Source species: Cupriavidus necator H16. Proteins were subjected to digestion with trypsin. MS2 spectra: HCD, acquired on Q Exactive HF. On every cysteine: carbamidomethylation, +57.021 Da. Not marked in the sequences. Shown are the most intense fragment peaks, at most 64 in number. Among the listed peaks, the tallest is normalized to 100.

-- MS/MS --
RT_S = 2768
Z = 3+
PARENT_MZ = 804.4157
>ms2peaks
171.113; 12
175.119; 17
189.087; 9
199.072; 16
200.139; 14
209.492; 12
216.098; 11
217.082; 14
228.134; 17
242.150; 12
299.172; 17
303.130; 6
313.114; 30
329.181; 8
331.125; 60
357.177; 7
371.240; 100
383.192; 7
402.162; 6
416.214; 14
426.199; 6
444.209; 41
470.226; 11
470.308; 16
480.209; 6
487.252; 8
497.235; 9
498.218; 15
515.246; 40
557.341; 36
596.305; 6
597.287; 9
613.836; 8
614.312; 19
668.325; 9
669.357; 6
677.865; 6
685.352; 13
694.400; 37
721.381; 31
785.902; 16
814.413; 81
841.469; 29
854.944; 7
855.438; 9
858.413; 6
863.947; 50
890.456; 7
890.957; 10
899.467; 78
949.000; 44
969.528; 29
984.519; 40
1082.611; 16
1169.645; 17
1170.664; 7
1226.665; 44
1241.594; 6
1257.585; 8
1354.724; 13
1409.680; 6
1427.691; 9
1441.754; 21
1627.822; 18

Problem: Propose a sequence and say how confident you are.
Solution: DTNLAVAVGESQGSLQFHSVPVR (confident)

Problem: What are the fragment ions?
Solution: 175.119 y1; 371.240 y3; 470.308 y4; 557.341 y5; 694.400 y6; 841.469 y7; 969.528 y8; 1082.611 y9; 1169.645 y10; 1226.665 y11; 613.836 y11^2; 1354.724 y12; 677.865 y12^2; 1441.754 y13; 721.381 y13^2; 785.902 y14^2; 1627.822 y15; 814.413 y15^2; 863.947 y16^2; 899.467 y17^2; 949.000 y18^2; 984.519 y19^2; 217.082 b2; 331.125 b3; 444.209 b4; 515.246 b5; 614.312 b6; 685.352 b7; 669.357 y12-NH3^2; 854.944 y16-H2O^2; 855.438 y16-NH3^2; 890.456 y17-H2O^2; 890.957 y17-NH3^2; 199.072 b2-H2O; 313.114 b3-H2O; 426.199 b4-H2O; 497.235 b5-H2O; 498.218 b5-NH3; 596.305 b6-H2O; 597.287 b6-NH3; 668.325 b7-NH3; 189.087 a2; 303.130 a3; 416.214 a4; 487.252 a5; 171.113 internal-AV; 200.139 internal-NL-CO; 216.098 internal-TN; 228.134 internal-NL; 242.150 internal-LQ; 299.172 internal-NLA; 329.181 internal-TNL; 357.177 internal-AVGE; 402.162 internal-GESQ